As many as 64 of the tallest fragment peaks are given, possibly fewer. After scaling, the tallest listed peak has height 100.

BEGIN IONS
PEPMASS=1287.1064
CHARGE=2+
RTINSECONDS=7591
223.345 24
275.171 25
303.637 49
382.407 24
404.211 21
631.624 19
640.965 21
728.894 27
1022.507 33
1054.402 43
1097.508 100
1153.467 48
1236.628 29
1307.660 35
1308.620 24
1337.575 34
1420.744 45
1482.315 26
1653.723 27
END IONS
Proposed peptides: {"VEEEDDAEHVLALTMLC[Carbamidomethyl]LTEGAK": "90%"}
Formula: C108H177N27O41S2; Calculated mass: 2572.2037 Da; Share of listed intensity explained: 48%; Source protein: Nucleoplasmin-3 (NPM3, O75607); Precursor neutral mass: 2572.198 Da; Residues whose order the peaks leave open: V1-H9, L13-T14, M15-T19, G21-K23
Fragment matches: {"y3": 275.171, "y4": 404.211, "y9": 1022.507, "b9": 1054.402, "b10": 1153.467, "y11": 1236.628, "y12": 1307.660, "b12": 1337.575, "y13": 1420.744}

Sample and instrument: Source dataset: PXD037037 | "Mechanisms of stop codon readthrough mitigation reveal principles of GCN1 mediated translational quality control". Species in the dataset: Caenorhabditis elegans and Homo sapiens. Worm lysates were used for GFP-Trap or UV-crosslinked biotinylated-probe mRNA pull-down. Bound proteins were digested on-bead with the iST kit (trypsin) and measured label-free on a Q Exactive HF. Protease used: trypsin. Instrument used: Q Exactive HF. Fragmentation used: HCD.